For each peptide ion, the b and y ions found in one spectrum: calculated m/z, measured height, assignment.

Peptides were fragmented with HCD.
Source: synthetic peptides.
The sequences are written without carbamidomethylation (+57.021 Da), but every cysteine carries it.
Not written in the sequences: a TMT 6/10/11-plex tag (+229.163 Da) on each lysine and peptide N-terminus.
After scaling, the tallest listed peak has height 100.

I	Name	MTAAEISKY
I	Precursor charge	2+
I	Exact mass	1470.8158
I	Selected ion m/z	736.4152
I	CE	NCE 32
361.211 [51] [b1]
462.258 [31] [b2]
533.295 [37] [b3]
539.339 [21] [y2]
604.333 [34] [b4]
626.371 [57] [y3]
645.878 [56] [b8^2]
733.375 [100] [b5]
739.455 [53] [y4]
846.459 [51] [b6]
868.498 [35] [y5]
933.491 [21] [b7]
939.535 [43] [y6]
1010.572 [40] [y7]
1111.620 [76] [y8]

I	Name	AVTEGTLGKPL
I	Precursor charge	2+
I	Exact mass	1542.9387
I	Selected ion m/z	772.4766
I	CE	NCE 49
229.155 [9] [y2]
301.207 [100] [b1]
400.276 [48] [b2]
501.323 [20] [b3]
630.366 [17] [b4]
643.434 [4] [y4]
687.387 [15] [b5]
788.435 [17] [b6]
901.519 [5] [b7]
958.541 [4] [b8]

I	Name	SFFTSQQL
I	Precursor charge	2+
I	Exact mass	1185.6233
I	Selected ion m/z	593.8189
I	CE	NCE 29
132.102 [8] [y1]
260.160 [26] [y2]
464.271 [25] [b2]
611.339 [69] [b3]
712.387 [100] [b4]
799.419 [68] [b5]
927.477 [70] [b6]
1055.536 [8] [b7]